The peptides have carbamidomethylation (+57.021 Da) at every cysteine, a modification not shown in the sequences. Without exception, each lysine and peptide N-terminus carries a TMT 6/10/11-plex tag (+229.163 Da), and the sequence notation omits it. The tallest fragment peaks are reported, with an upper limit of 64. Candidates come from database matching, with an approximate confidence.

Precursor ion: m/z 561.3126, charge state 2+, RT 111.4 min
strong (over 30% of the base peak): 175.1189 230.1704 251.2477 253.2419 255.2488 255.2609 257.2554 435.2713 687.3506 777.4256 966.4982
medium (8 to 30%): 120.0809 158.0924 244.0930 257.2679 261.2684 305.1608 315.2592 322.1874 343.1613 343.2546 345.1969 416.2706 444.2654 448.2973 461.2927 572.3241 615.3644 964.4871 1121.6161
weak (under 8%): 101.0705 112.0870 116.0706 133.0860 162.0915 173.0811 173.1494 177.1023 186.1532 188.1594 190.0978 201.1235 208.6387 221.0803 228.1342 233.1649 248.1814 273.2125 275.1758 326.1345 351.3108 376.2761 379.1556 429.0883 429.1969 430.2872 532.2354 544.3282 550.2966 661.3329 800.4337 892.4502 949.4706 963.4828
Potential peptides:
  DVQDIFR (prob. 0.99)
PTMs: only the fixed ones
Monoisotopic mass: 1120.6080 Da
Precursor mass error: +2.4 ppm
Explained intensity: 44%
Bonds covered: 6 of 6
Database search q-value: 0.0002
Protein match: RNA helicase (DDX39A, A0A3Q2CL12)
Residues: 208-214
Precursor neutral mass: 1120.611 Da
Order not shown by the fragments: none
Identified fragments: 101.0705 = Q immonium, 112.0870 = R-NH3 immonium, 120.0809 = F immonium, 158.0924 = y1-NH3, 175.1189 = y1, 230.1704 = tag ion, 305.1608 = y2-NH3, 322.1874 = y2, 343.1613 = internal VQD, 345.1969 = b1, 416.2706 = a2, 435.2713 = y3, 444.2654 = b2, 544.3282 = a3, 550.2966 = y4, 572.3241 = b3, 661.3329 = y5-NH3, 687.3506 = b4, 777.4256 = y6, 800.4337 = b5, 1121.6161 = precursor

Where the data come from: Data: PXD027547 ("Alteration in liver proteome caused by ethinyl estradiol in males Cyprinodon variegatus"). Organism(s): Cyprinodon variegatus. Experimental condition: run type: fraction series; material: liver; sex: male; TMT mix: 5 ethinyl estradiol 100 ng/L pools and 5 solvent control (DMSO) pools; time: 7 days exposure. The digest was prepared with trypsin. The instrument in this experiment was LTQ Orbitrap Elite.